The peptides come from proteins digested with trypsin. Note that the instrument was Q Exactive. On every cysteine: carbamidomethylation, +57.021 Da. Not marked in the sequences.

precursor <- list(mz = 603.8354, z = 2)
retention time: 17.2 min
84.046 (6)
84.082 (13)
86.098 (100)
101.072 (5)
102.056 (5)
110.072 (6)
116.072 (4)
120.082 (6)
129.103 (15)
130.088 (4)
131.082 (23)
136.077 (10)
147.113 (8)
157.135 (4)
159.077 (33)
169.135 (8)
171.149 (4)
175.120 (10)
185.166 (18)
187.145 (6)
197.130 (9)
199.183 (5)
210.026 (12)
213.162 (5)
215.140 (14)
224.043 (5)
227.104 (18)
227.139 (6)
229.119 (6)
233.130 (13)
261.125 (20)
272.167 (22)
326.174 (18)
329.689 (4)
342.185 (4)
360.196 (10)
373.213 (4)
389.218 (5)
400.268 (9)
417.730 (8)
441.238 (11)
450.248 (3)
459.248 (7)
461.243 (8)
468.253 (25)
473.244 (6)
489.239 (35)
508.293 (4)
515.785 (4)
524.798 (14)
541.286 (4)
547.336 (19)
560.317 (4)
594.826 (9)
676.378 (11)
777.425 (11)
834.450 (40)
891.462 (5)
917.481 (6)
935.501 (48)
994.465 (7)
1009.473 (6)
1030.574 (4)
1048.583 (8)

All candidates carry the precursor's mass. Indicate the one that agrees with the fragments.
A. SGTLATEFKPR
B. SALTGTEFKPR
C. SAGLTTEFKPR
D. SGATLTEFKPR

SALTGTEFKPR (B). The counts of b and y ions that match are 10 for A, 16 for B, 13 for C and 10 for D.

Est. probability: 99%
Ion assignments: 175.120 = y_1 +R; 272.167 = y_2 +P; 400.268 = y_3 +K; 547.336 = y_4 +F; 676.378 = y_5 +E; 777.425 = y_6 +T; 389.218 = y_6^2; 834.450 = y_7 +G; 417.730 = y_7^2; 1048.583 = y_9 +LT; 524.798 = y_9^2; 560.317 = y_10^2 +A; 159.077 = b_2 +SA; 373.213 = b_4 +LT; 935.501 = b_9; 468.253 = b_9^2; 329.689 = y_5-H2O^2; 1030.574 = y_9-H2O; 515.785 = y_9-H2O^2; 917.481 = b_9-H2O; 459.248 = b_9-H2O^2; 131.082 = a_2; 594.826 = parent-H2O^2; 187.145 = int. LT-CO; 197.130 = int. LT-H2O; 215.140 = int. LT; 84.046 = imm(E-H2O); 84.082 = imm(K-NH3); 86.098 = imm(L/I); 102.056 = imm(E); 120.082 = imm(F)